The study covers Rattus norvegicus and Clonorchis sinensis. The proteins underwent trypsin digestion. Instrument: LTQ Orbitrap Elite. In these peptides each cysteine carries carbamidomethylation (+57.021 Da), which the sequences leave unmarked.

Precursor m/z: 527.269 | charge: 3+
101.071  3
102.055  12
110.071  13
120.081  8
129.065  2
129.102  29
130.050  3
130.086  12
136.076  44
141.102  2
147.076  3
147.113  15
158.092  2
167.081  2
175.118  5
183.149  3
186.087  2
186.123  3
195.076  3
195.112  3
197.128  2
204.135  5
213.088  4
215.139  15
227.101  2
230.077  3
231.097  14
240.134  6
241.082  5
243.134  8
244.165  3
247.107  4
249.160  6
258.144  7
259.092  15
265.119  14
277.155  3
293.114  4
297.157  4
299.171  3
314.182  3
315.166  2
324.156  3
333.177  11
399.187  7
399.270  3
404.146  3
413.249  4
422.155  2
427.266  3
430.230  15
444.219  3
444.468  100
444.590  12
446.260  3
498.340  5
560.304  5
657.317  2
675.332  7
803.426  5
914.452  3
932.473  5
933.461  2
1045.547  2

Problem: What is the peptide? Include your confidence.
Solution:
* IEEYLEKDNLGEK (prob. 99%)

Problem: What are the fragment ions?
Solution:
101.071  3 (n/a)
102.055  12 (immonium E)
110.071  13 (n/a)
120.081  8 (n/a)
129.065  2 (n/a)
129.102  29 (y1-H2O)
130.050  3 (n/a)
130.086  12 (y1-NH3)
136.076  44 (immonium Y)
141.102  2 (n/a)
147.076  3 (n/a)
147.113  15 (y1)
158.092  2 (n/a)
167.081  2 (n/a)
175.118  5 (n/a)
183.149  3 (n/a)
186.087  2 (n/a)
186.123  3 (n/a)
195.076  3 (n/a)
195.112  3 (n/a)
197.128  2 (n/a)
204.135  5 (n/a)
213.088  4 (n/a)
215.139  15 (a2)
227.101  2 (n/a)
230.077  3 (n/a)
231.097  14 (n/a)
240.134  6 (n/a)
241.082  5 (n/a)
243.134  8 (b2)
244.165  3 (n/a)
247.107  4 (n/a)
249.160  6 (n/a)
258.144  7 (y2-H2O)
259.092  15 (n/a)
265.119  14 (n/a)
277.155  3 (n/a)
293.114  4 (n/a)
297.157  4 (n/a)
299.171  3 (n/a)
314.182  3 (n/a)
315.166  2 (y3-H2O)
324.156  3 (n/a)
333.177  11 (y3)
399.187  7 (n/a)
399.270  3 (n/a)
404.146  3 (internal-EEY-H2O)
413.249  4 (n/a)
422.155  2 (internal-EEY)
427.266  3 (n/a)
430.230  15 (n/a)
444.219  3 (n/a)
444.468  100 (n/a)
444.590  12 (n/a)
446.260  3 (y4)
498.340  5 (n/a)
560.304  5 (y5)
657.317  2 (y6-H2O)
675.332  7 (y6)
803.426  5 (y7)
914.452  3 (y8-H2O)
932.473  5 (y8)
933.461  2 (n/a)
1045.547  2 (y9)

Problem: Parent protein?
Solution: Uncharacterized protein (CSKR_200262, Q8MXC3, Clonorchis sinensis), residues 56 to 68.

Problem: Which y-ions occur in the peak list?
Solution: y1, y3, y4, y5, y6, y7, y8 and y9.

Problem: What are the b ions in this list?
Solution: b2.

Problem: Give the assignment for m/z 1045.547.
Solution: Peak at m/z 1045.547, assigned y9: the last 9 residues (LEKDNLGEK), charge 1+.